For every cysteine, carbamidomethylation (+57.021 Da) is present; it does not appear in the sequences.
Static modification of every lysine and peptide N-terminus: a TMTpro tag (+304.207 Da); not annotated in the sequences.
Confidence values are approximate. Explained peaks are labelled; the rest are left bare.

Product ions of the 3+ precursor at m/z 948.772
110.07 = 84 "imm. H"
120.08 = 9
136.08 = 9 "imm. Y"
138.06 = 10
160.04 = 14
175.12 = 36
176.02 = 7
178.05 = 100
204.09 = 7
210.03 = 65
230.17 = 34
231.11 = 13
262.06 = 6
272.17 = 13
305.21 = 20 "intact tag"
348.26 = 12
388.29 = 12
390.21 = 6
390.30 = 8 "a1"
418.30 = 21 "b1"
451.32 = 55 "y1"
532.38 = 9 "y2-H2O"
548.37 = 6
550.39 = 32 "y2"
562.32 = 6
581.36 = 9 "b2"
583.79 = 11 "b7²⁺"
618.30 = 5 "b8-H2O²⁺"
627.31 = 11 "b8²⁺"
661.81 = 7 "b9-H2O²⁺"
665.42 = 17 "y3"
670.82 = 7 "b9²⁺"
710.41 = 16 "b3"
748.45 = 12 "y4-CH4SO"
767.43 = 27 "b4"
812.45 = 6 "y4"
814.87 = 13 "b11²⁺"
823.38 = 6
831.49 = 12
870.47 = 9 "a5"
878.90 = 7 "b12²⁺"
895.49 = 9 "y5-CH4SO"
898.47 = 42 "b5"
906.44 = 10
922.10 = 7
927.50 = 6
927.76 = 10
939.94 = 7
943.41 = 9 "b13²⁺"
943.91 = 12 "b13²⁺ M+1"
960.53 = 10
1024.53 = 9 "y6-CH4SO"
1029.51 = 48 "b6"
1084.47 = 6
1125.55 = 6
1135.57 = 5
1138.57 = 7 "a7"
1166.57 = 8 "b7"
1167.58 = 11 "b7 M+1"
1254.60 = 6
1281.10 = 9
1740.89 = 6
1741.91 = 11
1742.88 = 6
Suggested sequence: IYEGMMHSSCQQEM[Oxidation]M[Oxidation]DVK, firm, 99%
PTMs: oxidation on M14 and oxidation on M15
Molecular formula: C105[13C]14H192N26[15N]4O39S5
Bond coverage: 16 of 17
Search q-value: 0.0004
From protein: Acyl-protein thioesterase 1 (Lypla1, P97823)
Organism: Mus musculus

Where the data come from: The study's record names Acyrthosiphon pisum and Mus musculus. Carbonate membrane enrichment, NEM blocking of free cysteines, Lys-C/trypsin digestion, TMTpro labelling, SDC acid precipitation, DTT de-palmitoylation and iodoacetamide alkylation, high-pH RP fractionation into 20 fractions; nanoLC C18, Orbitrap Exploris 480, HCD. Experimental condition: material: tissue membrane protein fraction (pooled TMT mix of six tissues); tmt channels: kidney, heart, brain, liver, brown adipose tissue, white adipose tissue (2 replicates each), tissue mixture; extract: SDC-ACE enriched de-palmitoylated peptides; method: TMTpro labelling, high pH RP fractionation, Orbitrap Exploris 480, HCD; fraction: high pH fraction 04. The digest was prepared with trypsin. Precursor fragmentation: HCD.